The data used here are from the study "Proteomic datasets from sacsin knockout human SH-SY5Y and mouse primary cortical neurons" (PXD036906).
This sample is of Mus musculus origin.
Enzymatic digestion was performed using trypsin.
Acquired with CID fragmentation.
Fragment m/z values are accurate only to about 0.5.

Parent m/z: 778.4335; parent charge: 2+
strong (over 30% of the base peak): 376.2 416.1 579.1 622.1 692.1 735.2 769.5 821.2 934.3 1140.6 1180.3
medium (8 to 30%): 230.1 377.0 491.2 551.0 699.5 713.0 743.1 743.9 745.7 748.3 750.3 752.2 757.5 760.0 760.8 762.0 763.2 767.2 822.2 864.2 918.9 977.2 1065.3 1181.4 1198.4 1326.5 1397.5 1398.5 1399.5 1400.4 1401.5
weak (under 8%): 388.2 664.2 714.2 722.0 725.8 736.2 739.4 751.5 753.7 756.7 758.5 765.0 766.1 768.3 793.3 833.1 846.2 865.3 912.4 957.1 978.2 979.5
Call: (tmt)-WYLEIMDK(tmt)
P(correct): 0.99
Chemical formula: C68[13C]8H116N12[15N]2O18S
Matched intensity: 64%
Bonds covered: 7 of 7
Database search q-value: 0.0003
Peak assignments: 376.2 [y1], 377.0 [y1 13C], 388.2 [a1], 416.1 [b1], 491.2 [y2], 551.0 [a2], 579.1 [b2], 622.1 [y3], 664.2 [a3], 692.1 [b3], 735.2 [y4], 736.2 [y4 13C], 769.5 [parent-H2O^2], 793.3 [a4], 821.2 [b4], 822.2 [b4 13C], 846.2 [y5-H2O], 864.2 [y5], 865.3 [y5 13C], 934.3 [b5], 977.2 [y6], 978.2 [y6 13C], 1065.3 [b6], 1140.6 [y7], 1180.3 [b7], 1181.4 [b7 13C]